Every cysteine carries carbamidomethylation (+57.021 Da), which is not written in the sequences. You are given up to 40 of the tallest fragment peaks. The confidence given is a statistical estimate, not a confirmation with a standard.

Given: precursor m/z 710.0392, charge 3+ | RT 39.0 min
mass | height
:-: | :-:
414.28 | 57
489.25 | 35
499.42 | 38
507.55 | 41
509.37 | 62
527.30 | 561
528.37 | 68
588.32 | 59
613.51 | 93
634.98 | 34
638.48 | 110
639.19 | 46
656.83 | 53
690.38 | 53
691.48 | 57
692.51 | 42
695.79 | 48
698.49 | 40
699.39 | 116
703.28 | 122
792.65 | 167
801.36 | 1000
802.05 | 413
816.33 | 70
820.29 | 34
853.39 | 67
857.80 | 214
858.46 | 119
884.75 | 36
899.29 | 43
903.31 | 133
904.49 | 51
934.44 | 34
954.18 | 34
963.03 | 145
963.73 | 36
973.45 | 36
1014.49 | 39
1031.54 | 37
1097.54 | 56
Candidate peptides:
#1 DKGILPNDPFQSIDVEGVGK (0.99)
Modifications: none
Formula: C94H150N24O32
Mass error: +5.2 ppm
Share of listed intensity explained: 71%
Backbone bonds with an ion: 11 of 19
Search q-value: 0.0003
Measured neutral mass: 2127.096 Da
Order taken from the database: D1-I4, P6-N7, P9-F10, E16-V18, G19-K20
Fragment annotation: 414.28 b4, 489.25 y5, 509.37 b5-H2O, 527.30 b5, 528.37 b5 13C, 588.32 y6, 613.51 b11 2+, 638.48 y12 2+, 656.83 b12 2+, 695.79 y13 2+, 703.28 y7, 792.65 y15-H2O 2+, 801.36 y15 2+, 816.33 y8, 853.39 b8, 857.80 y16 2+, 903.31 y9, 963.03 b18 2+, 1014.49 y10-NH3, 1031.54 y10, 1097.54 b10

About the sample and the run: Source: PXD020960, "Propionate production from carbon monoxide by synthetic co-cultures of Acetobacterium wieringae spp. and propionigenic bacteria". Species in the dataset: Acetobacterium wieringae and Anaerotignum neopropionicum DSM 3847. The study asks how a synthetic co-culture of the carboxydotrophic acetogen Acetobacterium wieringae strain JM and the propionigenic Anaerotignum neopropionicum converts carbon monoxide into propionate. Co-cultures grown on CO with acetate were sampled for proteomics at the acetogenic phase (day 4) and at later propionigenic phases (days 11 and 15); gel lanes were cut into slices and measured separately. Experimental condition: strain: Acetobacterium wieringae strain JM + Anaerotignum neopropionicum DSM 3847; material: cell pellet; treatment: carbon monoxide with 20 mM acetate; medium: basal medium with 1 mM formate, 0.1 g/L yeast extract, 20 mM acetate, CO/N2/CO2 (50:30:20) headspace; time: day 4; extract: SDS lysate, in-gel trypsin digest; fraction: gel slice 1. enzyme=trypsin. Instrument: LTQ Orbitrap (fragmentation by CID). MS2 resolution: low (0.5 m/z tolerance).